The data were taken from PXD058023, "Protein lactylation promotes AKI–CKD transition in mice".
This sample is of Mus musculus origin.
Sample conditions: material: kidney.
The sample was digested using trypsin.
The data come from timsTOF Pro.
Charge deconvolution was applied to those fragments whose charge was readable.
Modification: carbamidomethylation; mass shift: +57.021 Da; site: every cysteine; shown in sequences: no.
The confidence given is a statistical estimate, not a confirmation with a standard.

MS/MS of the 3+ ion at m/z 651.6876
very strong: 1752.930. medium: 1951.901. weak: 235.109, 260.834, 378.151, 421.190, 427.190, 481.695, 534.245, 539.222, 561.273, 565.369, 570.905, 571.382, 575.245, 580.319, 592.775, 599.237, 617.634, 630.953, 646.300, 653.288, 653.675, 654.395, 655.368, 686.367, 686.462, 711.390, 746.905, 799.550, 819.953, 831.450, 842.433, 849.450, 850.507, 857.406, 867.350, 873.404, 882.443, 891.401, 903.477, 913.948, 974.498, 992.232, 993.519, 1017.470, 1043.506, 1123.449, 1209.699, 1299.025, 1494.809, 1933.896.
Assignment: TVPYADPDHASLK[hydroxyisobutyryl]ILAR
Certainty: possible
Peak annotations: internal YA = 235.109, b10²⁺ = 534.245, y5 = 686.462, y12²⁺ = 711.390, y13²⁺ = 746.905, y6 = 799.550, y10 = 1209.699, y15 = 1752.930